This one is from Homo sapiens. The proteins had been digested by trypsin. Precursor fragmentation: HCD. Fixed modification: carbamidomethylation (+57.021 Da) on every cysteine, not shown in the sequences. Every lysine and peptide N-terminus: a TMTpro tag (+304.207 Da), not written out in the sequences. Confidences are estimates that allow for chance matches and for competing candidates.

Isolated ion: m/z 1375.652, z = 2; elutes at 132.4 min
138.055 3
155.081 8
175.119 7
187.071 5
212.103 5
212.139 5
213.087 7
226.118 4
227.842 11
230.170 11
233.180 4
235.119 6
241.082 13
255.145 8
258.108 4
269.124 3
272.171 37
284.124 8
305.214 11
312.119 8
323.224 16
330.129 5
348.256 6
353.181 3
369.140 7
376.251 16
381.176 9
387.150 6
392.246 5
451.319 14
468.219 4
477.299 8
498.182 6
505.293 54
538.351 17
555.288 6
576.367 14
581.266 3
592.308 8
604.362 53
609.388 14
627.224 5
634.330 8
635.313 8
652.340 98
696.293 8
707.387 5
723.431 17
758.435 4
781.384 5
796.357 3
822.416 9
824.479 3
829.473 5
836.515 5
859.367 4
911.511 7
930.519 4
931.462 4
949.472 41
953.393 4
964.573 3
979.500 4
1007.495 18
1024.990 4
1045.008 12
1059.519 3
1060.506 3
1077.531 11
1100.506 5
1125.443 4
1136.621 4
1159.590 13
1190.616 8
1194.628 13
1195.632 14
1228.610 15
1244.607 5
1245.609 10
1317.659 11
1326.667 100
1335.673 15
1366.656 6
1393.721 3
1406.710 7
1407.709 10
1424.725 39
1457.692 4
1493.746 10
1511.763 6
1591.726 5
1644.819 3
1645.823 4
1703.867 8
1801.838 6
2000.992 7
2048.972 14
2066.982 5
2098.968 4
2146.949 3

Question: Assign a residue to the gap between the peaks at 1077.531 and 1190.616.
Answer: The spacing comes out at 113.085. That corresponds to leucine or isoleucine (L/I), residue mass 113.084.

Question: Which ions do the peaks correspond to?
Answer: [(1326.667, "precursor-98(2+)"), (652.340, "y6"), (505.293, "b2"), (604.362, "b3"), (949.472, "y9"), (1424.725, "y13"), (272.171, "y2"), (376.251, "b1"), (1228.610, "b11-98"), (576.367, "a3"), (2048.972, "y21-98"), (1159.590, "b10"), (1077.531, "y10"), (305.214, "tag ion"), (1493.746, "y14-98"), (1407.709, "y13-17"), (381.176, "EPPG internal"), (155.081, "PG internal"), (477.299, "a2"), (635.313, "y6-17"), (255.145, "y2-17"), (284.124, "PGE internal"), (634.330, "y6-18"), (1703.867, "b15-98"), (1190.616, "y11"), (2000.992, "b18-98"), (175.119, "y1"), (1406.710, "y13-18"), (235.119, "PH internal"), (1801.838, "b15"), (1366.656, "precursor-18(2+)"), (348.256, "a1"), (555.288, "y5"), (829.473, "b6"), (1591.726, "y14"), (187.071, "GE internal"), (781.384, "y7"), (226.118, "QP internal"), (1024.990, "y21-98(2+)"), (2098.968, "b18"), (758.435, "b5"), (930.519, "b7"), (931.462, "y9-18"), (1059.519, "y10-18"), (1060.506, "y10-17"), (2146.949, "y21")]

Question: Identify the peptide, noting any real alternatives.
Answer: AEVPGATGGDS(ph)PHLQPAEPPGEPR
Conf.: confident, 99%

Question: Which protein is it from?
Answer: Myelin expression factor 2 (MYEF2, Q9P2K5), residues 7 to 30.